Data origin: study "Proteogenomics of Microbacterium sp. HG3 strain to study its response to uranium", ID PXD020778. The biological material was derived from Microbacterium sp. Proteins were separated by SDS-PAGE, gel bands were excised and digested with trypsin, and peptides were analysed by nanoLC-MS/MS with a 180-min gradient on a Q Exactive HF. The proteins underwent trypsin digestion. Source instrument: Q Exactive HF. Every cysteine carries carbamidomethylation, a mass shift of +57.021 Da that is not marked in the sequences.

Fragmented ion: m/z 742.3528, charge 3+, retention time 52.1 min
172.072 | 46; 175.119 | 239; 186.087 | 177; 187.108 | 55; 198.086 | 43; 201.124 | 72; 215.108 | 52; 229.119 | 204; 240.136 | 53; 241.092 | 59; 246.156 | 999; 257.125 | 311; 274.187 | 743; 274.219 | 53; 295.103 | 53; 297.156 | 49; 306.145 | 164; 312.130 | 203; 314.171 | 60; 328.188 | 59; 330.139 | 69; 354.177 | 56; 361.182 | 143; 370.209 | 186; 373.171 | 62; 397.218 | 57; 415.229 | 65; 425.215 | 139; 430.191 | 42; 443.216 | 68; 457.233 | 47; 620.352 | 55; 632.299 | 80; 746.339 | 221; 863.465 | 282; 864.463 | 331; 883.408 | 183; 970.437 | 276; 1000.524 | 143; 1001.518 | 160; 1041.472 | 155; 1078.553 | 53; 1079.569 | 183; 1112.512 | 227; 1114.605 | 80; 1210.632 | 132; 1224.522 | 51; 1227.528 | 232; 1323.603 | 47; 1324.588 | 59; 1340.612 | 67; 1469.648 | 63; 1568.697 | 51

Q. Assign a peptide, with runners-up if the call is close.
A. AGGGSLDVVEIDAASHNGVDDAR (0.99)

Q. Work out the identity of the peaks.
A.
172.07 int. NG
175.12 y1
186.09 b3
201.12 int. SL
229.12 int. LD
246.16 y2
312.13 b5-H2O
314.17 int. DVV
328.19 int. LDV
330.14 b5
361.18 y3
373.17 int. GSLD
415.23 a6
425.22 b6-H2O
443.22 b6
632.30 y6
746.34 y7
883.41 y8
970.44 y9
1041.47 y10
1112.51 y11
1227.53 y12
1323.60 y13-NH3
1340.61 y13
1469.65 y14

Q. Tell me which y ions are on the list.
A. y1, y2, y3, y6, y7, y8, y9, y10, y11, y12, y13 and y14.

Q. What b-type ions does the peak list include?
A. b3, b5 and b6.

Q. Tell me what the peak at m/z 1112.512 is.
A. What appears at m/z 1112.512 is y11, namely the last 11 residues (AASHNGVDDAR), charge 1+.